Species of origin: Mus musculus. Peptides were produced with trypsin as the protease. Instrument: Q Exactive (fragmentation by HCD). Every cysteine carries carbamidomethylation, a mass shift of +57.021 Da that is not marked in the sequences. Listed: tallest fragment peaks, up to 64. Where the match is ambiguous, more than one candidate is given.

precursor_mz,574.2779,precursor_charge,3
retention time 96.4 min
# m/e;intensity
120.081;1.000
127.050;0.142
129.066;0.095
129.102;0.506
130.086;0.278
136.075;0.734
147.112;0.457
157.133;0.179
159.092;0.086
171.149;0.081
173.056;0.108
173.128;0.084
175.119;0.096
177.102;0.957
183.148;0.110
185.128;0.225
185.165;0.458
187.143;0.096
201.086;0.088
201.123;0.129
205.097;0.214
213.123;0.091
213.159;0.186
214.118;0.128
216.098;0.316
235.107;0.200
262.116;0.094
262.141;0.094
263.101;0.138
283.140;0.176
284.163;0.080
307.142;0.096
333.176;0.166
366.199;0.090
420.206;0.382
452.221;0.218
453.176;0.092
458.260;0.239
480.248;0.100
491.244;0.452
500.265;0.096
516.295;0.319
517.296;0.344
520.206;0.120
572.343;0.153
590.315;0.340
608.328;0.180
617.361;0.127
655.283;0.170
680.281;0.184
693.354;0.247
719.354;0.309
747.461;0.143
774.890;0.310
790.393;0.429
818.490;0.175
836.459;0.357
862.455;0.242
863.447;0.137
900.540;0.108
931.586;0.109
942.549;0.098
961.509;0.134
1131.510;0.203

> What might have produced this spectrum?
{"GDYYRYLAEVASGEK": 0.99}

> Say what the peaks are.
129.102 = y1-H2O | 130.086 = y1-NH3 | 136.075 = imm. Y | 147.112 = y1 | 173.056 = b2 | 216.098 = ASG internal | 333.176 = y3 | 420.206 = y4 | 491.244 = y5 | 590.315 = y6 | 655.283 = b5 | 693.354 = y12++ | 719.354 = y7 | 774.890 = y13++ | 790.393 = y8 | 1131.510 = b9

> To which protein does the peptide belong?
14-3-3 protein eta (Ywhah, P68510), residues 128 to 142.

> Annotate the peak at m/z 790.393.
The ion at m/z 790.393 is y8, corresponding to the last 8 residues (AEVASGEK), charge 1+.

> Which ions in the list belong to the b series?
b2, b5 and b9.